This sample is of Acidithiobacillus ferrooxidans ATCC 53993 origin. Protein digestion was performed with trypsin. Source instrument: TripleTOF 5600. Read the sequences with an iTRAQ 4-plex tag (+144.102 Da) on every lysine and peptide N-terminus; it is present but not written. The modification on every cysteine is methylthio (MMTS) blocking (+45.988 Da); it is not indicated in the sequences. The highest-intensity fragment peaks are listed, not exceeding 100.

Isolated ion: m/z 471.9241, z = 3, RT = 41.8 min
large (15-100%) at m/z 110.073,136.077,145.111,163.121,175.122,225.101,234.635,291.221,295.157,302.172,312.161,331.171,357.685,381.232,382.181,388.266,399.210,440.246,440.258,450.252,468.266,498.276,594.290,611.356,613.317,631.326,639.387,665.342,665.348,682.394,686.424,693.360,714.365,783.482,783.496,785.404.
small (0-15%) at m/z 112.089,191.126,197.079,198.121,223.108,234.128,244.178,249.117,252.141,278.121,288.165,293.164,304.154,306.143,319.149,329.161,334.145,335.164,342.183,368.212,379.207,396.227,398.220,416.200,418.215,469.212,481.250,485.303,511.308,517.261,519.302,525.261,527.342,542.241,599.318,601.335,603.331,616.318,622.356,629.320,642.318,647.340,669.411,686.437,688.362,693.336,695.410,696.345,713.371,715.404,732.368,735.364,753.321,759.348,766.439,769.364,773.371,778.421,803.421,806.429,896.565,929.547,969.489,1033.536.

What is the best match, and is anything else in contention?
1. VHSYTAIVSHR (99%)

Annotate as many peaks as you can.
mz,ion
110.073,imm. H
136.077,imm. Y
175.122,y1
191.126,b2++
234.635,b3++
244.178,b1
357.685,b5-H2O++
381.232,b2
382.181,y3-NH3
399.210,y3
450.252,b3-H2O
468.266,b3
481.250,y4-NH3
498.276,y4
603.331,a4
611.356,y5
613.317,b4-H2O
631.326,b4
682.394,y6
714.365,b5-H2O
732.368,b5
785.404,b6-H2O
803.421,b6
1033.536,y9

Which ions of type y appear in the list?
y1, y3, y4, y5, y6 and y9.